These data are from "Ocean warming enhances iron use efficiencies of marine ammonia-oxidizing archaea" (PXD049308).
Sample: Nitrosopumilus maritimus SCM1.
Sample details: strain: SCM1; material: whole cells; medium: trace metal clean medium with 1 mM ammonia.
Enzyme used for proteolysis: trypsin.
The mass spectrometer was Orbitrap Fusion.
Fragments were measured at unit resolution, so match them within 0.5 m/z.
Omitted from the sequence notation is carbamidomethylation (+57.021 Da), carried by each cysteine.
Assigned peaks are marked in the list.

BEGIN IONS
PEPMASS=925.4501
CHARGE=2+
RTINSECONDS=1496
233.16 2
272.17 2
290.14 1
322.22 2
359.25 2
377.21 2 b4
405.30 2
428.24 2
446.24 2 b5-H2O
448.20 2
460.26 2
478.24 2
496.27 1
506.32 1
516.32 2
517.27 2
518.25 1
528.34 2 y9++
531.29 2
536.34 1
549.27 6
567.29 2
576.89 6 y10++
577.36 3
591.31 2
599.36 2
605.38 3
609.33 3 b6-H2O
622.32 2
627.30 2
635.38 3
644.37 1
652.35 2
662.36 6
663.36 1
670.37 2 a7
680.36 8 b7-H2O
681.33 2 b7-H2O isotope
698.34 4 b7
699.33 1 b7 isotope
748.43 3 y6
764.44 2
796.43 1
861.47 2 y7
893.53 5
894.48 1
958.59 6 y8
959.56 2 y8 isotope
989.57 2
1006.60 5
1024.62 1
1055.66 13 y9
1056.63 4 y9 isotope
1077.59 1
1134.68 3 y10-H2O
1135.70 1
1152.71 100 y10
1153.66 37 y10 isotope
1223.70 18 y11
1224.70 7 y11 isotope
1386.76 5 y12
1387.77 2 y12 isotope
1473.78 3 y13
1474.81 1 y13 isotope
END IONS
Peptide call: MTGSSYAPPPITEEEIK [0.99]
Modifications: none
Molecular formula: C81H128N18O29S
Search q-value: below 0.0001
Protein: CBS domain containing protein (Nmar_0832, A9A5L7)
Observed mass: 1848.886 Da
Order taken from the database: M1-S4, T12-K17